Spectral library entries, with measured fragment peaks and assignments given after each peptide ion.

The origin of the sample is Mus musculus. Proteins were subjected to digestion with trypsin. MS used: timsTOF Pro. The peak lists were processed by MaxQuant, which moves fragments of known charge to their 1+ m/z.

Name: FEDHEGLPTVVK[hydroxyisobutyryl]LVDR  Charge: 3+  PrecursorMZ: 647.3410
290.147	22	y2
314.204	6	?
358.718	6	y5++
389.216	27	y3
412.704	2	?
413.924	4	?
441.090	2	?
457.787	8	y7++
464.222	7	?
487.225	4	?
500.737	11	?
502.299	38	y4
505.225	8	?
513.735	10	b9++
540.763	7	?
554.303	6	?
554.759	38	?
555.270	13	?
560.669	8	?
564.782	11	?
565.572	10	?
605.641	8	?
618.992	7	?
619.343	9	?
635.339	22	?
641.335	42	precursor-H2O+++
641.467	8	?
644.848	9	?
654.812	8	?
686.329	7	?
708.901	5	?
716.427	75	y5
717.370	21	?
718.489	5	?
733.380	6	?
751.346	11	?
762.921	6	?
765.924	6	y13-H2O++
795.356	5	?
815.504	31	y6
816.929	8	b14-H2O++
822.467	6	?
826.959	5	?
828.354	12	b7
829.353	16	?
856.970	12	?
863.470	6	?
864.359	5	?
897.467	4	?
910.934	7	?
911.967	3	?
914.563	22	y7
916.529	4	?
917.483	7	?
925.413	4	b8
927.417	4	?
934.475	3	?
980.432	14	?
989.555	4	?
1008.442	21	b9-H2O
1010.548	4	?
1011.449	6	?
1015.606	9	y8
1016.541	3	?
1025.601	6	?
1026.444	17	b9
1037.423	3	?
1096.485	5	?
1106.632	2	?
1109.504	5	?
1112.670	26	y9
1125.507	21	?
1125.523	34	b10
1127.645	2	?
1180.571	4	?
1195.069	2	?
1224.584	23	b11
1224.598	12	?
1241.608	3	?
1439.720	2	?
1552.808	27	?
1922.990	81	?
1939.879	29	?
1940.009	100	precursor
2051.991	4	?
2155.907	4	?
2156.566	15	?
3082.343	2	?
Match confidence: 0.90